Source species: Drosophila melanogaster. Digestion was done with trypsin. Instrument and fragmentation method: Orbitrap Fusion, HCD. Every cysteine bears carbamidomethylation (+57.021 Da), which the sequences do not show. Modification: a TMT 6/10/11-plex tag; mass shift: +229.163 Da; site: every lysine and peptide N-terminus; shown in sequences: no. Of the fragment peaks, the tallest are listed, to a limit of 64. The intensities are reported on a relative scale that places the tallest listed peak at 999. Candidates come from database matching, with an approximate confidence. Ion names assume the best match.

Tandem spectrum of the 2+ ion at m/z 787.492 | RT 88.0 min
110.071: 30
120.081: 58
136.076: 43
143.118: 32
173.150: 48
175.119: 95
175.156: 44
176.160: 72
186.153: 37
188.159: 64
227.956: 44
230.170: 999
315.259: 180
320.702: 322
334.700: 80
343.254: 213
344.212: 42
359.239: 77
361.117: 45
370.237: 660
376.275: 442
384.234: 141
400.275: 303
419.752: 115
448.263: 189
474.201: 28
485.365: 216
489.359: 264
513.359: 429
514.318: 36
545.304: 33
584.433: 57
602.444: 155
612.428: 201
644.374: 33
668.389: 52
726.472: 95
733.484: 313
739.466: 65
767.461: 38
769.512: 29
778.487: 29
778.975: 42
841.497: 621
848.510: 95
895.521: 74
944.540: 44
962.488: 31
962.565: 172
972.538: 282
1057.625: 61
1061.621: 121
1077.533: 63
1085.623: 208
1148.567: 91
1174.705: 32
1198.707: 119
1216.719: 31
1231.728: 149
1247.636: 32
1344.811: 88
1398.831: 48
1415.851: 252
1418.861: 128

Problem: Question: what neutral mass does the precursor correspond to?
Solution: Result 1572.969 Da; calc: (m/z − 1.00728) × 2.

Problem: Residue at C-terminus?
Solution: K = lysine.

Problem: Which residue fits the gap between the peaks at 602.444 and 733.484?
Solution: Difference 131.040, in line with methionine (M) (residue mass 131.040).

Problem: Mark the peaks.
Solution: 230.170 [intact tag], 315.259 [a1], 343.254 [b1], 361.117 [int NDM], 376.275 [y1], 400.275 [b2], 474.201 [int NDML], 485.365 [a3], 489.359 [y2], 513.359 [b3], 584.433 [y3-18], 602.444 [y3], 612.428 [b4], 726.472 [b5], 733.484 [y4], 778.487 [p-18(2+)], 778.975 [p-17(2+)], 841.497 [b6], 848.510 [y5], 944.540 [y6-18], 972.538 [b7], 1057.625 [a8], 1061.621 [y7], 1085.623 [b8], 1174.705 [y8], 1198.707 [b9], 1231.728 [y9]

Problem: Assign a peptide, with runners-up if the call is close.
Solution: LGLVNDMLLK [99%]

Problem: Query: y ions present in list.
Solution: y1, y2, y3, y4, y5, y7, y8 and y9.

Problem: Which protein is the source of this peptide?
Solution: Serine protease K12H4.7 (Dmel\CG9953, Q9VS02), residues 326 to 335 (shared; other genes: 1).

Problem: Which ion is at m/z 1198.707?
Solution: The annotation at m/z 1198.707 is b9, which stands for the first 9 residues (LGLVNDMLL), charge 1+.

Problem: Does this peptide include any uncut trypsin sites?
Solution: None.